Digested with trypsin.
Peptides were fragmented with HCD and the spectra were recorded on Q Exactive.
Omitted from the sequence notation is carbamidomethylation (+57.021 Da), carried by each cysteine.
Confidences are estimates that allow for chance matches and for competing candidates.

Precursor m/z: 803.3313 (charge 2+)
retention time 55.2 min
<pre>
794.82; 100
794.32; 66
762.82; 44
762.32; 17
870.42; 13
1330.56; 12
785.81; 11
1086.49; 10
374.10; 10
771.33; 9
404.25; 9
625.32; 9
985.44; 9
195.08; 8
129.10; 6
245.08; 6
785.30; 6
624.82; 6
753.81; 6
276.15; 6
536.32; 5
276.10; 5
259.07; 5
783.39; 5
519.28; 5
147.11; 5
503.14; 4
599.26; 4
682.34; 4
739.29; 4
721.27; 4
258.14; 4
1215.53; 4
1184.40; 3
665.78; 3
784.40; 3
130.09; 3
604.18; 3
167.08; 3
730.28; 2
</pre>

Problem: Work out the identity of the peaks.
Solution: {"794.82": "precursor-17^2+", "794.32": "precursor-18^2+", "870.42": "y(7)", "1330.56": "y(11)", "1086.49": "y(9)", "374.10": "b(3)-17", "771.33": "precursor-64^2+", "404.25": "y(3)", "985.44": "y(8)", "129.10": "y(1)-18", "245.08": "int(DE)", "276.15": "y(2)", "276.10": "b(2)", "259.07": "b(2)-17", "783.39": "y(6)", "519.28": "y(4)", "147.11": "y(1)", "503.14": "b(4)-17", "599.26": "y(10)-18^2+", "682.34": "y(5)", "739.29": "y(12)^2+", "721.27": "b(12)-18^2+", "258.14": "y(2)-18", "1215.53": "y(10)", "1184.40": "b(10)-18", "665.78": "y(11)^2+", "130.09": "y(1)-17", "604.18": "b(5)-17", "730.28": "b(12)^2+"}

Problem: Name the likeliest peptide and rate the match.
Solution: QM[+15.9949]DETDSTYDKEK - 99%

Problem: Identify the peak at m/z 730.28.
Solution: The ion observed at m/z 730.28 is b(12)^2+. It represents the first 12 residues (QMDETDSTYDKE), charge 2+.

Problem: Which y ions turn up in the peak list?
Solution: y1, y2, y3, y4, y5, y6, y7, y8, y9, y10, y11 and y12.

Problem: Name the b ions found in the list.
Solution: b2 and b12.